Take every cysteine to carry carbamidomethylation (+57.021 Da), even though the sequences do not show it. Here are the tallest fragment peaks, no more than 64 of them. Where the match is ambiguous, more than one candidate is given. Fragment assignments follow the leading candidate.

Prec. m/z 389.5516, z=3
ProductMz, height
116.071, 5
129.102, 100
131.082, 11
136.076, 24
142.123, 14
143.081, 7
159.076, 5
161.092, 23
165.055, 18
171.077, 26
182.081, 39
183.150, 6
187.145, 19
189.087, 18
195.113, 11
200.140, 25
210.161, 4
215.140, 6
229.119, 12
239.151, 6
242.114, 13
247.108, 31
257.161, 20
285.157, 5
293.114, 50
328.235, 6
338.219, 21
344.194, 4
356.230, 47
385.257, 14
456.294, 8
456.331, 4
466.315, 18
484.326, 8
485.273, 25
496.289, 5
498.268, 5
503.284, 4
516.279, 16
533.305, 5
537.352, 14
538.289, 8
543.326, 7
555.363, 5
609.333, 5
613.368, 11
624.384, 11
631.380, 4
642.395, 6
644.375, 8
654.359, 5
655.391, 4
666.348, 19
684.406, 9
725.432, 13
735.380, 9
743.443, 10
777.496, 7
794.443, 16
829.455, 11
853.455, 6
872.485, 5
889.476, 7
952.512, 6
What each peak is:
182.081 y(1)
538.289 y(4)
666.348 y(6)
794.443 y(7)
952.512 y(9)
215.140 b(2)
293.114 y(2)-H2O
187.145 a(2)
257.161 internal AKG
344.194 internal SAKG
356.230 internal GAKV
385.257 internal KGAK
136.076 immonium Y
Candidate peptides:
1. ITSAKGAKVEY, probability 0.99
Calculated mass: 1165.6343 Da | Precursor error: -1.1 ppm | Share of listed intensity explained: 30% | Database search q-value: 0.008 | Residues the ladder does not order: I1-T2, S3-A4, G6-A7, K8-E10

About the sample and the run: The specimen is from Caenorhabditis elegans. Cleavage enzyme: chymotrypsin.